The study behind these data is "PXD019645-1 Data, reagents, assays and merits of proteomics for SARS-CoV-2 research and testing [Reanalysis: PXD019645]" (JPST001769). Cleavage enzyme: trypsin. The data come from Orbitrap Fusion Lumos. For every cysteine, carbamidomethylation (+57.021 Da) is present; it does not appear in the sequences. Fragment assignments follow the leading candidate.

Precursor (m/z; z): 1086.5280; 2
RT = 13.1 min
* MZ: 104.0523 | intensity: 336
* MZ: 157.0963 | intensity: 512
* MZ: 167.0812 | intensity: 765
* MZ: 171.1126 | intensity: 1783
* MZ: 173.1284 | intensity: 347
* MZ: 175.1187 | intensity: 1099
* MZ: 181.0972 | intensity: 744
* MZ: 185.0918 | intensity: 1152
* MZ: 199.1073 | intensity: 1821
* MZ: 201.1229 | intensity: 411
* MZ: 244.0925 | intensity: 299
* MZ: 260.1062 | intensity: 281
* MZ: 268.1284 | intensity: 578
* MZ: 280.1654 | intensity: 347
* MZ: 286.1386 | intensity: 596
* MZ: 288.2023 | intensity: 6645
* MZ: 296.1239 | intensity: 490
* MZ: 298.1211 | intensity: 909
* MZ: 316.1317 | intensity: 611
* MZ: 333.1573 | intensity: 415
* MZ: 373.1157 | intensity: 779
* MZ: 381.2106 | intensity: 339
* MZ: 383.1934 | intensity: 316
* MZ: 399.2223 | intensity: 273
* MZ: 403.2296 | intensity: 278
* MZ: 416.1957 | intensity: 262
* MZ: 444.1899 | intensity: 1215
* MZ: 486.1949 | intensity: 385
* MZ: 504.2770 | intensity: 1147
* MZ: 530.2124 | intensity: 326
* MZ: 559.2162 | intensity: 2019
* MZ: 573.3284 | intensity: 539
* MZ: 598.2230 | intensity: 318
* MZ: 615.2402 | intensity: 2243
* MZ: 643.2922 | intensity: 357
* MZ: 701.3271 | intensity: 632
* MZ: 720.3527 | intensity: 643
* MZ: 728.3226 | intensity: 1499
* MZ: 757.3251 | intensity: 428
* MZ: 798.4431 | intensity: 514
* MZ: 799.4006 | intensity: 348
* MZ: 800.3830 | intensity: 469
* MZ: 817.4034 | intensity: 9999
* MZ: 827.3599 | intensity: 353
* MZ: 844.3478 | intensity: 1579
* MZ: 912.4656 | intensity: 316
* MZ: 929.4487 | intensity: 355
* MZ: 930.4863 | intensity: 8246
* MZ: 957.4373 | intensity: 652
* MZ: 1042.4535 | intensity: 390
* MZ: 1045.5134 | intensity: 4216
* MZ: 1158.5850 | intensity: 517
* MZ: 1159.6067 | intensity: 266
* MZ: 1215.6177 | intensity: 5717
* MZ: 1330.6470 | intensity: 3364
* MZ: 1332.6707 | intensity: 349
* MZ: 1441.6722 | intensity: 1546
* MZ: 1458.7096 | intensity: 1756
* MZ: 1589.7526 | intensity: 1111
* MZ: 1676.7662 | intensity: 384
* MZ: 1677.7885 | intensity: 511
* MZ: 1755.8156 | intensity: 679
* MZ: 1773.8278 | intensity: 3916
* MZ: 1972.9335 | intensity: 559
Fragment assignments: {"y1 +R": 175.1187, "y2 +L": 288.2023, "y3 +D": 403.2296, "y4 +T": 504.2770, "y6 +SE": 720.3527, "y7 +P": 817.4034, "y8 +L": 930.4863, "y9 +D": 1045.5134, "y11 +GL": 1215.6177, "y12 +D": 1330.6470, "y13 +Q": 1458.7096, "y14 +M": 1589.7526, "y15 +S": 1676.7662, "y16 +P": 1773.8278, "b2 +LS": 201.1229, "b4 +PT": 399.2223, "b9": 957.4373, "y7-H2O": 799.4006, "y7-NH3": 800.3830, "y13-NH3": 1441.6722, "y16-H2O": 1755.8156, "b3-H2O": 280.1654, "b4-H2O": 381.2106, "a2": 173.1284, "int. SP-CO": 157.0963, "int. SP-H2O": 167.0812, "int. GL": 171.1126, "int. PT-H2O": 181.0972, "int. SP": 185.0918, "int. PT": 199.1073, "int. QD": 244.0925, "int. MQ": 260.1062, "int. SPT-H2O": 268.1284, "int. SPT": 286.1386, "int. PSM-H2O": 298.1211, "int. PSM": 316.1317, "int. SPTP": 383.1934, "int. PSMQ": 444.1899, "int. PSMQD": 559.2162, "int. PSETDL": 643.2922, "imm(M)": 104.0523}
ID: LSPTPSMQDGLDLPSETDLR
Posterior probability: 0.99
Modified residues: none
Chemical formula: C91H150N24O35S
Share of listed intensity explained: 83%
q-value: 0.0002
Neutral mass: 2171.041 Da
Order not shown by the fragments: L1-S2, P3-T4, G10-L11, S15-E16